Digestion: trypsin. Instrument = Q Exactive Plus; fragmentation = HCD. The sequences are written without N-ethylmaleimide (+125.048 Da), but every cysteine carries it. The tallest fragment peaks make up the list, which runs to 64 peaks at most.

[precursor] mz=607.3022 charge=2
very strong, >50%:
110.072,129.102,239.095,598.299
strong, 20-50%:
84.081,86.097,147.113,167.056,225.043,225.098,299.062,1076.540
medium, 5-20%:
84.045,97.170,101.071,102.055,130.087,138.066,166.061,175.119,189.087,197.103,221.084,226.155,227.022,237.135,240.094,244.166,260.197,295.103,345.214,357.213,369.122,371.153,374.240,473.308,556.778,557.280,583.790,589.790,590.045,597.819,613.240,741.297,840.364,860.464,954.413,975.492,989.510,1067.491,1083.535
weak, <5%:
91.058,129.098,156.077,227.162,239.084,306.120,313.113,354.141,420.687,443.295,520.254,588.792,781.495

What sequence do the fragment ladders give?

Converting the precursor at m/z 607.3022 (2+) to neutral mass gives 1212.590 Da.

y ladder (C-terminus first), start = water + proton (19.018):
y1 147.113: +128.095 = K
y2 260.197: +113.084 = L/I
y3 374.240: +114.043 = N
y4 473.308: +99.068 = V
y(n) 860.464: +387.156 = a gap that this step does not resolve
y(n) 989.510: +129.046 = E
y(n) 1076.540: +87.030 = S
Last y -> MH+ (whole peptide): 137.06 = H

Take a proton (1.007) as the start and read the b series from the N-terminus:
b2 225.098: +224.091 = a mass that would fit H + S
b3 354.141: +129.043 = E
b5 613.240: +259.099 = a mass that would fit M + Q
b6 741.297: +128.057 = Q
b7 840.364: +99.067 = V
b8 954.413: +114.049 = N
b9 1067.491: +113.078 = L/I
Gap from the last b ion to MH+ - H2O: 128.10 = K

That gives HSE<259.099>QVNLK; these steps do not settle the rest. Any L could be I.

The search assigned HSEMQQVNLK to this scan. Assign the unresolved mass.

259.099: MQ, 259.099 by calculation
The whole peptide comes to 1212.592 Da, against 1212.590 measured.

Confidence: secure, 99%
Peak assignments: 84.045 (immonium E-H2O), 84.081 (immonium K-NH3), 86.097 (immonium L/I), 101.071 (immonium Q), 102.055 (immonium E), 110.072 (immonium H), 129.102 (y1-H2O+), 130.087 (y1-NH3+), 147.113 (y1+), 197.103 (a2+), 225.098 (b2+), 260.197 (y2+), 354.141 (b3+), 357.213 (y3-NH3+), 371.153 (b6++), 374.240 (y3+), 420.687 (b7++), 473.308 (y4+), 598.299 (precursor-H2O++), 613.240 (b5+), 741.297 (b6+), 840.364 (b7+), 860.464 (y7+), 954.413 (b8+), 989.510 (y8+), 1067.491 (b9+), 1076.540 (y9+)